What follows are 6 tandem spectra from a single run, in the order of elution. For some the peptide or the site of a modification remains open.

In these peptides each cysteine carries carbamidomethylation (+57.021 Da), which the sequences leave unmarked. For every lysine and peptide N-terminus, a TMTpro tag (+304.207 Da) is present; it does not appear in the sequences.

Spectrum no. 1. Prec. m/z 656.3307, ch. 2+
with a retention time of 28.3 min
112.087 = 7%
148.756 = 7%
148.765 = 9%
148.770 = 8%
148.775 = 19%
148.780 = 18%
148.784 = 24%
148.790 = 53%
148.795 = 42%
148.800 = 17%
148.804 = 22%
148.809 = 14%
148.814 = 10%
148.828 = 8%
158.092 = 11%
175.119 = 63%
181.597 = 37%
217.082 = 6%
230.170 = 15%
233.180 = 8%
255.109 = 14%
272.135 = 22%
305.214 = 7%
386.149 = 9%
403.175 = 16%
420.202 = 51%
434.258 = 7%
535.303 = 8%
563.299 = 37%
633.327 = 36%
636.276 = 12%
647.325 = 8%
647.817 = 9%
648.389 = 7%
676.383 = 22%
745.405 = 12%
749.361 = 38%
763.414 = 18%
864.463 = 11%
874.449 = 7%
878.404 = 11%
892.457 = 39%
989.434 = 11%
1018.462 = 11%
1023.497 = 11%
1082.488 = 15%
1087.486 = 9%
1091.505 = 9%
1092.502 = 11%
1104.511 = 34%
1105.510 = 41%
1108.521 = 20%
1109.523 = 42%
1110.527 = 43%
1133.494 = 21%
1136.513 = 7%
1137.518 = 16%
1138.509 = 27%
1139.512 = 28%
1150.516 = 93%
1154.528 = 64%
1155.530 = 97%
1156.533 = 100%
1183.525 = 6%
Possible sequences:
  T(fo)EISEMNR: 90%
Explained intensity: 29%
What each peak is:
  175.119 y1
  420.202 y3
  892.457 b5
  749.361 y6
  563.299 b2
  676.383 b3
  272.135 y2-NH3
  763.414 b4
  403.175 y3-NH3
  745.405 b4-H2O
  636.276 y5
  878.404 y7
  158.092 y1-NH3
  1023.497 b6
  864.463 a5
  647.817 prec-NH3++
  535.303 a2
  647.325 prec-H2O++
  434.258 b1
  648.389 a3
  305.214 intact tag
  112.087 imm. R-NH3
  874.449 b5-H2O

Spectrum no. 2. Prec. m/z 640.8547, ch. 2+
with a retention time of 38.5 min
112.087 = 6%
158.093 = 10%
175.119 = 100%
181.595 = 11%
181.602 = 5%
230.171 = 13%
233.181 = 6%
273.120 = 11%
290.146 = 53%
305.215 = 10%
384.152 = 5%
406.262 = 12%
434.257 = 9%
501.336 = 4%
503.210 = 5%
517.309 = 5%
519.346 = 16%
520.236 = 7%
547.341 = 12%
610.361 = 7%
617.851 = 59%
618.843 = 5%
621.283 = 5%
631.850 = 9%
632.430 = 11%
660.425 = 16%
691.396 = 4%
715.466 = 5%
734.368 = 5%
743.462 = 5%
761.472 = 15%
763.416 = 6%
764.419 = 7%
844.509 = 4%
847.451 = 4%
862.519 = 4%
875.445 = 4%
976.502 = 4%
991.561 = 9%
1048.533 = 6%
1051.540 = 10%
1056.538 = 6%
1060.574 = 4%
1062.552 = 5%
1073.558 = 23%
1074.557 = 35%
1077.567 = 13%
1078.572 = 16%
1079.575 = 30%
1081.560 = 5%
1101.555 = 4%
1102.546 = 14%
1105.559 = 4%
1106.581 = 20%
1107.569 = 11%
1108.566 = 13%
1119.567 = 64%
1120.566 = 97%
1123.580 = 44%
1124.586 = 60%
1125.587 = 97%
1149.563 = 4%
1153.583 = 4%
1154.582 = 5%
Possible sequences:
  T(fo)ILTTEDR: 80%
What each peak is:
  175.119 y1
  290.146 y2
  1106.581 b7
  519.346 a2
  660.425 b3
  761.472 b4
  1108.566 b7 M+2
  406.262 a1
  547.341 b2
  273.120 y2-NH3
  632.430 a3
  1107.569 b7 M+1
  158.093 y1-NH3
  305.215 intact tag
  434.257 b1
  991.561 b6
  631.850 prec-H2O++
  520.236 y4
  112.087 imm. R-NH3
  734.368 y6
  743.462 b4-H2O
  503.210 y4-NH3
  621.283 y5
  862.519 b5
  847.451 y7
  844.509 b5-H2O

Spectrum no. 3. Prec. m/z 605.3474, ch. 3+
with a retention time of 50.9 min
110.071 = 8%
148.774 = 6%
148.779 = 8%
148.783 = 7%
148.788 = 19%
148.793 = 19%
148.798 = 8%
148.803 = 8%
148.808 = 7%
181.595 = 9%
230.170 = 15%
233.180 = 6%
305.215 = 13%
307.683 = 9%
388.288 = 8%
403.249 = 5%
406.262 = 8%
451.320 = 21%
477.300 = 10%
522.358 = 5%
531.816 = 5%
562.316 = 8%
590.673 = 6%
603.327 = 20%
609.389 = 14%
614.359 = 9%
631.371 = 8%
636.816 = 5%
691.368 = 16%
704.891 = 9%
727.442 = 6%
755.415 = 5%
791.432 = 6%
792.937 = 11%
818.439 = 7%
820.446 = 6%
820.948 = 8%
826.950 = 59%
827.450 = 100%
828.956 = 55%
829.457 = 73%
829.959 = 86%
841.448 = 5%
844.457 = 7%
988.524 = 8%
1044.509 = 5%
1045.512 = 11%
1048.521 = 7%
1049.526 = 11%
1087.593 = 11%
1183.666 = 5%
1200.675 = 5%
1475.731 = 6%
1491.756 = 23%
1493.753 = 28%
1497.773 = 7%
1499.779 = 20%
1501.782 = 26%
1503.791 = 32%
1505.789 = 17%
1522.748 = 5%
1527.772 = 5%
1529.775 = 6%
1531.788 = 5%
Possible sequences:
  TAHIVLEDGTK and a sodium ion in place of a proton (+21.982 Da), position not fixed by the fragments: 40%
What each peak is:
  451.320 y1
  603.327 b8++
  609.389 y3
  305.215 intact tag
  1087.593 y7
  477.300 b2
  307.683 b3++
  614.359 b3
  704.891 y10++
  110.071 imm. H
  406.262 b1
  988.524 y6
  727.442 b4
  1200.675 y8

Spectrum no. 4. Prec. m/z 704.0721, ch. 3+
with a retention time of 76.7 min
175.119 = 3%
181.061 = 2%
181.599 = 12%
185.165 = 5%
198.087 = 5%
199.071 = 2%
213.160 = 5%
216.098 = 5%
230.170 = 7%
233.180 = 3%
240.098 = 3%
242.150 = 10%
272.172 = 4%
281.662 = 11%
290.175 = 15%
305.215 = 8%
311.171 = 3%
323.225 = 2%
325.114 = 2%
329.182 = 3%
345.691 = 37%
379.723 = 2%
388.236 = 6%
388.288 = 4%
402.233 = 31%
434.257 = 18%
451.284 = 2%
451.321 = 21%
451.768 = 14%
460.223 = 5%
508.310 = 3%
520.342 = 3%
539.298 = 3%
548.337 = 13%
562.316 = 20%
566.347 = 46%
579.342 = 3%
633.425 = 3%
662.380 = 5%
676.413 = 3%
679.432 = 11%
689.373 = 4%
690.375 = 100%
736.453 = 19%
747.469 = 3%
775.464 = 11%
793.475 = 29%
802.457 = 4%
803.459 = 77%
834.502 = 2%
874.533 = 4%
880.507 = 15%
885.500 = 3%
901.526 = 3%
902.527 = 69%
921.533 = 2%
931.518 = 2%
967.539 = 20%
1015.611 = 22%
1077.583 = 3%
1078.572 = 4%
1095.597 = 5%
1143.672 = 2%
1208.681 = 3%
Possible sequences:
  EQQIVIQSSGGLS(fo)K: 90%
Explained intensity: 74%
What each peak is:
  690.375 b3
  803.459 b4
  902.527 b5
  566.347 y2
  793.475 y5
  1015.611 b6
  451.321 y1
  562.316 b2
  967.539 y7
  736.453 y4
  434.257 b1
  880.507 y6
  548.337 y2-H2O
  679.432 y3
  775.464 y5-H2O
  242.150 int(QI)
  305.215 intact tag
  388.236 y5-H2O++
  198.087 int(QS-H2O)
  213.160 int(IV)
  1095.597 y8
  185.165 int(IV-CO)
  662.380 a3
  216.098 int(QS)
  1078.572 y8-NH3
  874.533 a5
  311.171 int(IQS-H2O)
  1208.681 y9
  1077.583 y8-H2O
  329.182 int(IQS)
  885.500 b5-NH3
  539.298 y8-H2O++
  1143.672 b7

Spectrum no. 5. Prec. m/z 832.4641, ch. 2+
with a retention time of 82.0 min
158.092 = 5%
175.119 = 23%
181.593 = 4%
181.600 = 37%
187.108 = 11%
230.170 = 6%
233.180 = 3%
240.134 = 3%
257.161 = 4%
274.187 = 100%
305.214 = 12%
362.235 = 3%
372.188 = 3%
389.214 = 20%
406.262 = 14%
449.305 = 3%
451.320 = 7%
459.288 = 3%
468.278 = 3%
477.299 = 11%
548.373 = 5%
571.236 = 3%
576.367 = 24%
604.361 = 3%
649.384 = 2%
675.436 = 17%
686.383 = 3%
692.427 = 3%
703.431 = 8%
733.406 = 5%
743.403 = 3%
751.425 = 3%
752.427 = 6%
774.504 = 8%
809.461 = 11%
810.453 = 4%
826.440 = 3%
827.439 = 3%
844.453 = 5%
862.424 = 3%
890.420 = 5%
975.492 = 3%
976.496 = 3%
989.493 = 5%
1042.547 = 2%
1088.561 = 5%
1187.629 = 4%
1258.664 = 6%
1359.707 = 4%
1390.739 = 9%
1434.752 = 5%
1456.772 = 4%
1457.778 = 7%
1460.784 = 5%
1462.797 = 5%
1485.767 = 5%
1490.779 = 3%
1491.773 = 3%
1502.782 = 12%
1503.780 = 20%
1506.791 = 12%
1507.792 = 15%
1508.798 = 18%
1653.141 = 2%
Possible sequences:
  TAVVVGTVT(fo)DDVR: 45%
  TAVVVGT(fo)VTDDVR: 40%
These differ only in where the modification sits.
What each peak is (best match):
  274.187 y2
  576.367 b3
  175.119 y1
  389.214 y3
  675.436 b4
  406.262 b1
  305.214 intact tag
  477.299 b2
  1390.739 b11
  774.504 b5
  1258.664 y12
  548.373 a3
  1088.561 y10
  890.420 y8
  989.493 y9
  158.092 y1-NH3
  1187.629 y11
  257.161 y2-NH3
  459.288 b2-H2O
  372.188 y3-NH3
  449.305 a2

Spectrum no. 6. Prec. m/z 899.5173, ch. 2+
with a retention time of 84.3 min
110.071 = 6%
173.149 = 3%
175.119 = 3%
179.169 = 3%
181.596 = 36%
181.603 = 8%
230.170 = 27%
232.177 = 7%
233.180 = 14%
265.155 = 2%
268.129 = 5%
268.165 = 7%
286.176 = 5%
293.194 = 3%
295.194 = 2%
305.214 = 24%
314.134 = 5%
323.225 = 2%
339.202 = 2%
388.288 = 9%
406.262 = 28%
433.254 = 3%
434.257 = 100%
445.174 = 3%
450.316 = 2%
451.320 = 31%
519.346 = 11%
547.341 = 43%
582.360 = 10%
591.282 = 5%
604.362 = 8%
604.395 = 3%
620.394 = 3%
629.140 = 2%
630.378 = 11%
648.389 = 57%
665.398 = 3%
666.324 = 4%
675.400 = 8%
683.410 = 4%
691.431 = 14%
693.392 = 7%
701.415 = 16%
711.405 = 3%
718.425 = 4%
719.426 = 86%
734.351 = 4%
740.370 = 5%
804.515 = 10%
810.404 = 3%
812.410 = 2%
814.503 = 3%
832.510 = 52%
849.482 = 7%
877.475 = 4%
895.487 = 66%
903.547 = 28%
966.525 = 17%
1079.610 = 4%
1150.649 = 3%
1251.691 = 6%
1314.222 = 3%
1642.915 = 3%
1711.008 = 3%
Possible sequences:
  EITALAPS(fo)TMK: 60%
  EITALAPST(fo)MK: 30%
These differ only in where the modification sits.
What each peak is (best match):
  434.257 b1
  719.426 b4
  895.487 y5
  648.389 b3
  832.510 b5
  547.341 b2
  451.320 y1
  903.547 b6
  406.262 a1
  305.214 intact tag
  966.525 y6
  701.415 b4-H2O
  691.431 a4
  519.346 a2
  630.378 b3-H2O
  804.515 a5
  582.360 y2
  268.165 int(ITA-H2O)
  1251.691 y9
  286.176 int(ITA)
  314.134 int(PS(fo)T)
  1079.610 y7
  683.410 y3
  877.475 y5-H2O
  1150.649 y8
  620.394 a3
  665.398 y3-H2O
  814.503 b5-H2O
  445.174 int(PS(fo)TM)

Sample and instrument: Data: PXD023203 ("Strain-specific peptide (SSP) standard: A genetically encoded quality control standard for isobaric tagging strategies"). Organism: Mus musculus. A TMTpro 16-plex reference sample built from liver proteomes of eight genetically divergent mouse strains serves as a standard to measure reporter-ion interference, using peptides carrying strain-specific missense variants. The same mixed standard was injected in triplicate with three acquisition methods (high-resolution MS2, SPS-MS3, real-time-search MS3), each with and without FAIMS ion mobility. The sample: material: liver; mixed channels: liver from 8 mouse strains (129S1/SvImJ, A/J, C57BL/6J, CAST/EiJ, NOD/ShiLtJ, NZO/HlLtJ, PWK/PhJ, WSB/EiJ). The protease here was trypsin. These are HCD spectra acquired on Orbitrap Eclipse.